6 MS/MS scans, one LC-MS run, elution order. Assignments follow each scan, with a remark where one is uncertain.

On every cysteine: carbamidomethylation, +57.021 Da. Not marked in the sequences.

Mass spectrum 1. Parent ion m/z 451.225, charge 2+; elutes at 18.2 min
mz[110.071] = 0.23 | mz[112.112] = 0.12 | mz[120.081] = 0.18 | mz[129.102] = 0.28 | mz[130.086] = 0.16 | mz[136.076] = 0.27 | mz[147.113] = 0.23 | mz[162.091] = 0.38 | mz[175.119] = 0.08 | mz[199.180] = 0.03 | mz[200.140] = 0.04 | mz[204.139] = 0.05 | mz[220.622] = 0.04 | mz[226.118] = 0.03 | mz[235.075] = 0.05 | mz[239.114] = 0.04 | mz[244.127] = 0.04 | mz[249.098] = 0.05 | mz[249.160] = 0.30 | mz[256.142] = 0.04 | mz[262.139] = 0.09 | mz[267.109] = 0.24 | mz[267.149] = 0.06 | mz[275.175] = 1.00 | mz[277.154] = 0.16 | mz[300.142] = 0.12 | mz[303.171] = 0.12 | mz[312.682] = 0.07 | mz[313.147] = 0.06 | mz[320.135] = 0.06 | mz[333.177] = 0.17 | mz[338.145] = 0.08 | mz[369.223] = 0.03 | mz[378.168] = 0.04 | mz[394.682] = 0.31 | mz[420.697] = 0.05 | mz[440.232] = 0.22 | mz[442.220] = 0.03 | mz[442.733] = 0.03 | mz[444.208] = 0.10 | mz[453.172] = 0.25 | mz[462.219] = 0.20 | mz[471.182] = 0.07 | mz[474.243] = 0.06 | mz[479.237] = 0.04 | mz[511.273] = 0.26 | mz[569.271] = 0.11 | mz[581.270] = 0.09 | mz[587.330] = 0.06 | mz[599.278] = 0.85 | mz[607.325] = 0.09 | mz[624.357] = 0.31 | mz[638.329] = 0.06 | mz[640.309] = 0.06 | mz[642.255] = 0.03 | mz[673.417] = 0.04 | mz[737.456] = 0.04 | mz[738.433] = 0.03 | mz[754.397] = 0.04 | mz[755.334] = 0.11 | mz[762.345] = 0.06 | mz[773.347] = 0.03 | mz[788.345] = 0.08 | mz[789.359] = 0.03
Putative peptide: (+26)-LYHEADK
Match probability: 0.70
Runners-up: none in contention
Ion assignments: 147.113 is y1, 262.139 is y2, 333.177 is y3, 462.219 is y4, 599.278 is y5, 300.142 is y5^2, 762.345 is y6, 303.171 is b2, 440.232 is b3, 569.271 is b4, 640.309 is b5, 755.334 is b6, 378.168 is b6^2, 129.102 is y1-H2O, 130.086 is y1-NH3, 244.127 is y2-H2O, 444.208 is y4-H2O, 581.270 is y5-H2O, 112.112 is a1, 275.175 is a2, 442.220 is precursor-H2O^2, 239.114 is int(HE-CO), 249.098 is int(HE-H2O), 267.109 is int(HE), 320.135 is int(HEA-H2O), 338.145 is int(HEA), 453.172 is int(HEAD), 110.071 is H immonium, 136.076 is Y immonium

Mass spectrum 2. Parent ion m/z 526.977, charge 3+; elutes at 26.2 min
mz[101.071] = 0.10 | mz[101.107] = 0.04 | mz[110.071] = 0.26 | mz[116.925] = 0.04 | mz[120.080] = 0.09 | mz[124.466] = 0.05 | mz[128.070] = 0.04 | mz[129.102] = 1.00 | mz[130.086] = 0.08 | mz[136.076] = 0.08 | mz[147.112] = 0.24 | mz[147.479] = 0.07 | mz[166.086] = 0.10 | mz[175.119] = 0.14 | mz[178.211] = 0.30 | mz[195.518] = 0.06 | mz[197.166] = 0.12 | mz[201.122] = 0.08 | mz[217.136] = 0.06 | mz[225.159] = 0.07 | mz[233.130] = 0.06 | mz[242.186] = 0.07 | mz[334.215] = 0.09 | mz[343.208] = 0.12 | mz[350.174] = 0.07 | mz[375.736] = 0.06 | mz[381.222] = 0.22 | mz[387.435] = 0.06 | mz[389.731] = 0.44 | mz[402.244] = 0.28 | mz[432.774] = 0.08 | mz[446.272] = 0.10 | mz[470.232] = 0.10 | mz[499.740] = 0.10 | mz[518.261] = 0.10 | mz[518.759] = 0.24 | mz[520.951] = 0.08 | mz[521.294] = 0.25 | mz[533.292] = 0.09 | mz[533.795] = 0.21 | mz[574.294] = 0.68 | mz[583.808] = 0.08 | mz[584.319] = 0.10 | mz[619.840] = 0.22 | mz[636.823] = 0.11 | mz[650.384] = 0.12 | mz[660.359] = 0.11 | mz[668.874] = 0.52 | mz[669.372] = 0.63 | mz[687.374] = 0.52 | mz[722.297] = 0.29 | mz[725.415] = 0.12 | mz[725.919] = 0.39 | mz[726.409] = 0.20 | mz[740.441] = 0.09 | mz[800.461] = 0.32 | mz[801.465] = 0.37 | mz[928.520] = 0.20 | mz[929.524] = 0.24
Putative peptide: KIVATHQLLGDVQR at M+1
Match probability: 0.99
Runners-up: none in contention
Chemical formula: C69H120N22O20
Residues whose order the peaks leave open: V3-T5, G10-D11, V12-Q13
Ion assignments: 175.119 is y1, 402.244 is y3, 574.294 is y5, 687.374 is y6, 800.461 is y7, 928.520 is y8, 533.292 is y9^2, 668.874 is y12^2, 725.415 is y13^2, 242.186 is b2, 389.731 is b7^2, 446.272 is b8^2, 669.372 is y6-H2O, 660.359 is y12-NH3^2, 225.159 is b2-NH3, 381.222 is b7-NH3^2, 101.107 is a1, 101.071 is Q immonium, 110.071 is H immonium, 533.795 is y9^2+i, 725.919 is y13^2+i, 801.465 is y7+i, 929.524 is y8+i

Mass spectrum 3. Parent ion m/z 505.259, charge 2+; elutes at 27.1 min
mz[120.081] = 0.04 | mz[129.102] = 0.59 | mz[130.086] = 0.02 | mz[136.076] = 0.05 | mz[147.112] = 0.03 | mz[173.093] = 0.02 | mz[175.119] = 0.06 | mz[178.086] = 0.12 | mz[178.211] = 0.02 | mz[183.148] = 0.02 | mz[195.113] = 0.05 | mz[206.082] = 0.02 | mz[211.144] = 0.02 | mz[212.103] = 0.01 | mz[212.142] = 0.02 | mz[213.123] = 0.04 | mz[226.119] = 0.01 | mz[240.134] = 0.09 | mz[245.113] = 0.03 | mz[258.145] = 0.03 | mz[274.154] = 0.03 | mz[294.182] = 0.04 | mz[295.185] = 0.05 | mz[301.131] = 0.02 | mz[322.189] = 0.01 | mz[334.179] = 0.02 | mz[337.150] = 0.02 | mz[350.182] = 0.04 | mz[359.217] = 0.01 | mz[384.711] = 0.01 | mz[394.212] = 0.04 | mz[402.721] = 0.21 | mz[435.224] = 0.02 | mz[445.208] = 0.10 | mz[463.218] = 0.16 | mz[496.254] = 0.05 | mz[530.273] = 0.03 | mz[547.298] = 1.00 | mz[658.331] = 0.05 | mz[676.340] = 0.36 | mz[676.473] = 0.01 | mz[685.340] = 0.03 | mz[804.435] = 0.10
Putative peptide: (ac)-YKEPQFR
Match probability: 0.85
Runners-up: none in contention
Chemical formula: C47H68N12O13
Residues whose order the peaks leave open: P4-Q5
Ion assignments: 175.119 is y1, 322.189 is y2, 547.298 is y4, 274.154 is y4^2, 676.340 is y5, 804.435 is y6, 402.721 is y6^2, 206.082 is b1, 334.179 is b2, 463.218 is b3, 530.273 is y4-NH3, 658.331 is y5-H2O, 394.212 is y6-NH3^2, 445.208 is b3-H2O, 178.086 is a1, 435.224 is a3, 496.254 is precursor-H2O^2, 226.119 is int(PQ), 240.134 is int(KE-H2O), 258.145 is int(KE), 120.081 is F immonium, 136.076 is Y immonium

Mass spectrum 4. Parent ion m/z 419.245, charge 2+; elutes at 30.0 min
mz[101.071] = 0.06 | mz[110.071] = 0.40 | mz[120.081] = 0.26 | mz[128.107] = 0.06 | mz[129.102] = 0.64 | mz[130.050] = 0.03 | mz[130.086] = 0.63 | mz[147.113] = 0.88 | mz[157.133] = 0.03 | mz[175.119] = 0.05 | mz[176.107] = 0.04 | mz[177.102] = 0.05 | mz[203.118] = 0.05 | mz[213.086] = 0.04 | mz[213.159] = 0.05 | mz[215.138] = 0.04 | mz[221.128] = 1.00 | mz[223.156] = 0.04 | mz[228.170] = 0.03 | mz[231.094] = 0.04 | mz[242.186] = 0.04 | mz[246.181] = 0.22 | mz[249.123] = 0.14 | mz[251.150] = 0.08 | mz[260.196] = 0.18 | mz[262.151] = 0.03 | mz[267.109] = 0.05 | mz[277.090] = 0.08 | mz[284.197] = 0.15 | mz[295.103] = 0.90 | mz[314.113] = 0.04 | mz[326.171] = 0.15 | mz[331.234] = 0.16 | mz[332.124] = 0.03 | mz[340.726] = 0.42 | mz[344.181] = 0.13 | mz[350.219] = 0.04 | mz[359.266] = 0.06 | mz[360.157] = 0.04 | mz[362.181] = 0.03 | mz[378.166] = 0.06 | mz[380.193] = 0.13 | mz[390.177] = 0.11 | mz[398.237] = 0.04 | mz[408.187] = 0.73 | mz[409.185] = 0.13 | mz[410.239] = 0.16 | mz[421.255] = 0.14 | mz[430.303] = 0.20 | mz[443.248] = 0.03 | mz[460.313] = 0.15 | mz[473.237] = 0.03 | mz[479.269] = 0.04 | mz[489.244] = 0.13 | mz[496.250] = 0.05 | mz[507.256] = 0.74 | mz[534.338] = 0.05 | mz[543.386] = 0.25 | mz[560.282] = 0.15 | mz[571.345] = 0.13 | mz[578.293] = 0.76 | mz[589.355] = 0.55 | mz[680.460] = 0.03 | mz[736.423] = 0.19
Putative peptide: (ac)-DHLVAIK
Match probability: 0.85
Runners-up: none in contention
Chemical formula: C38H64N10O11
Residues whose order the peaks leave open: none
Ion assignments: 147.113 is y1, 260.196 is y2, 331.234 is y3, 430.303 is y4, 543.386 is y5, 340.726 is y6^2, 295.103 is b2, 408.187 is b3, 507.256 is b4, 578.293 is b5, 129.102 is y1-H2O, 130.086 is y1-NH3, 242.186 is y2-H2O, 277.090 is b2-H2O, 390.177 is b3-H2O, 489.244 is b4-H2O, 560.282 is b5-H2O, 130.050 is a1, 267.109 is a2, 380.193 is a3, 410.239 is precursor-H2O^2, 213.159 is int(LV), 223.156 is int(HL-CO), 251.150 is int(HL), 284.197 is int(LVA), 350.219 is int(HLV), 421.255 is int(HLVA), 110.071 is H immonium

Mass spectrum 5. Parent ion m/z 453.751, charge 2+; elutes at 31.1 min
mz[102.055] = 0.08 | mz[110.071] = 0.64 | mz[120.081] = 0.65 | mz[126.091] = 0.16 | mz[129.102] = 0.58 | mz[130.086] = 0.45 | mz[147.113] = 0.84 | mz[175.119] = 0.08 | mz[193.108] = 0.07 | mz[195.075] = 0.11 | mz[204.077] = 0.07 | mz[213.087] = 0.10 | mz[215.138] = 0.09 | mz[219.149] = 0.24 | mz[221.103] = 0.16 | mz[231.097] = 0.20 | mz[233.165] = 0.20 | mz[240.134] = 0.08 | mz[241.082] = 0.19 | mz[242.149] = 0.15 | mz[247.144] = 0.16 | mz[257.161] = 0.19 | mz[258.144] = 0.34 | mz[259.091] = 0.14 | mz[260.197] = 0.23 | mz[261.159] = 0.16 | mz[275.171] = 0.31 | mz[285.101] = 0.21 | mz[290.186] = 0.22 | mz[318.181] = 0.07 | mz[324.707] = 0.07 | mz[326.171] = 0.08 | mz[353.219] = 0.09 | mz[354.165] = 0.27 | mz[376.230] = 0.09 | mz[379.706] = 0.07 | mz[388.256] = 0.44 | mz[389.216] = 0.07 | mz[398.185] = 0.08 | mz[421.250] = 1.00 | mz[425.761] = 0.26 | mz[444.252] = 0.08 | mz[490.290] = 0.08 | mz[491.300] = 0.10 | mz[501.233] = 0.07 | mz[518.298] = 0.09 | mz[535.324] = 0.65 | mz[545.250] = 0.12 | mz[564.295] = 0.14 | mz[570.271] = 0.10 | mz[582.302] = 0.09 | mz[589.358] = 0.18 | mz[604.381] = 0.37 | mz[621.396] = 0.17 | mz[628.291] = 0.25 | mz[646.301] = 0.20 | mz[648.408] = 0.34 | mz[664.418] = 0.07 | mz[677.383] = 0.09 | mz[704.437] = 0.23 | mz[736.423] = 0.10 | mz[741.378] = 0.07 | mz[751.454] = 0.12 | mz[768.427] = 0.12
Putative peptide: HM(ox)LFTIK at M+1
Match probability: 0.95
Runners-up: none in contention
Chemical formula: C42H68N10O10S
Residues whose order the peaks leave open: none
Ion assignments: 147.113 is y1, 260.197 is y2, 621.396 is y5, 768.427 is y6, 285.101 is b2, 398.185 is b3, 545.250 is b4, 646.301 is b5, 129.102 is y1-H2O, 130.086 is y1-NH3, 704.437 is y6-CH4SO, 221.103 is b2-CH4SO, 582.302 is b5-CH4SO, 628.291 is b5-H2O, 741.378 is b6-H2O, 421.250 is precursor-CH4SO^2, 110.071 is H immonium, 120.081 is F immonium

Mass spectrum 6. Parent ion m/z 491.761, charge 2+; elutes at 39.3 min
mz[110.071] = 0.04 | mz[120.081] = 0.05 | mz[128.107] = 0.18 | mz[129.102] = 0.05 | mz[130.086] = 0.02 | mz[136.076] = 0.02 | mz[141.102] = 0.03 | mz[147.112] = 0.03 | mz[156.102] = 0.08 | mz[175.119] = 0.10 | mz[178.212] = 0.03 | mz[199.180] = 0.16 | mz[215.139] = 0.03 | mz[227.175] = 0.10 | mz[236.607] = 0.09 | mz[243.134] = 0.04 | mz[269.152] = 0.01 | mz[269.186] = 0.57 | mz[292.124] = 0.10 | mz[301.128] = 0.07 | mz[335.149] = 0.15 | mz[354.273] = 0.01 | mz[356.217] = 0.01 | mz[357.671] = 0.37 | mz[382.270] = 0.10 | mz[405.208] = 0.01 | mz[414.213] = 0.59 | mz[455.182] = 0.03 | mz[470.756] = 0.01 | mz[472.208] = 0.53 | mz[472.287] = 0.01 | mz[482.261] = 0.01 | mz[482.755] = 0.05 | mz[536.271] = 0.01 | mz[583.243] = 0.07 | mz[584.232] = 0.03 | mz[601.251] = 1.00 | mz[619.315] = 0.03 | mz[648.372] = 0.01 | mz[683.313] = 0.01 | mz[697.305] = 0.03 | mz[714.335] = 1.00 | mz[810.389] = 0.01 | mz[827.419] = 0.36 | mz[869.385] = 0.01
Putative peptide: (ac)-LLLEHCR
Match probability: 0.85
Runners-up: none in contention
Chemical formula: C42H71N13O12S
Residues whose order the peaks leave open: none
Ion assignments: 175.119 is y1, 335.149 is y2, 472.208 is y3, 601.251 is y4, 301.128 is y4^2, 714.335 is y5, 357.671 is y5^2, 827.419 is y6, 414.213 is y6^2, 156.102 is b1, 269.186 is b2, 382.270 is b3, 648.372 is b5, 455.182 is y3-NH3, 583.243 is y4-H2O, 292.124 is y4-H2O^2, 697.305 is y5-NH3, 810.389 is y6-NH3, 405.208 is y6-H2O^2, 128.107 is a1, 354.273 is a3, 482.755 is precursor-H2O^2, 199.180 is int(LL-CO), 215.139 is int(LE-CO), 227.175 is int(LL), 243.134 is int(LE), 356.217 is int(LLE), 110.071 is H immonium

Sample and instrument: The spectra come from Orbitrap Fusion ETD, and fragmentation was by HCD. These are synthetic peptides, not a digest.